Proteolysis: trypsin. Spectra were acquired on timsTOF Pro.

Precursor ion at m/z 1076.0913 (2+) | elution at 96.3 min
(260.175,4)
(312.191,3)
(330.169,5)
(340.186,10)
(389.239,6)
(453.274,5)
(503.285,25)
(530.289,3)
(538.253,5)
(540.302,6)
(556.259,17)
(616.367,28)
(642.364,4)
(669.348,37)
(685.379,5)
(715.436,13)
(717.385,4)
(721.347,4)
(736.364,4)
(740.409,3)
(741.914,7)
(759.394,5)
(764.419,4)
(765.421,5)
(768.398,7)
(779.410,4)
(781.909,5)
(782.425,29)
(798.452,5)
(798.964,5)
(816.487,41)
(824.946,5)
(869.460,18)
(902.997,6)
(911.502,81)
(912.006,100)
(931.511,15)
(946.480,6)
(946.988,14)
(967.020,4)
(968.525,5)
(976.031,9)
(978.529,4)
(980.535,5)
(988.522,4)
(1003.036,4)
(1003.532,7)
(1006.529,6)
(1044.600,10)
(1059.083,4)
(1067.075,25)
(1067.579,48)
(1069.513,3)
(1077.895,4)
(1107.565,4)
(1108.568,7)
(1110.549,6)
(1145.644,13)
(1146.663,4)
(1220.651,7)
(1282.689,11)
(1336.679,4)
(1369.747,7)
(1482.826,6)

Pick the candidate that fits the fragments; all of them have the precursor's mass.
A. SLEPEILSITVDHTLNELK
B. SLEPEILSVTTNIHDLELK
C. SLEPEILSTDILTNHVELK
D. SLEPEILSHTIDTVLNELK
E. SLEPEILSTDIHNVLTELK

Pick D, SLEPEILSHTIDTVLNELK.

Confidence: near certain
Marked peaks:
330.169: b3
340.186: int. LEP
389.239: y3
453.274: int. PEIL
503.285: y4
538.253: b5-H2O
540.302: int. PEILS
556.259: b5
616.367: y5
669.348: b6
685.379: y12²⁺
715.436: y6
741.914: y13²⁺
759.394: b14-H2O²⁺
764.419: b7-H2O
768.398: b14²⁺
782.425: b7
798.452: y14²⁺
816.487: y7
824.946: b15²⁺
869.460: b8
902.997: y16-NH3²⁺
911.502: y16²⁺
912.006: y16²⁺ iso1
931.511: y8
946.480: b17²⁺
946.988: b17²⁺ iso1
967.020: y17-H2O²⁺
976.031: y17²⁺
978.529: a9
988.522: b9-H2O
1003.036: b18²⁺
1003.532: b18²⁺ iso1
1006.529: b9
1044.600: y9
1067.075: parent-H2O²⁺
1067.579: parent-NH3²⁺
1107.565: b10
1145.644: y10
1220.651: b11
1282.689: y11
1369.747: y12
1482.826: y13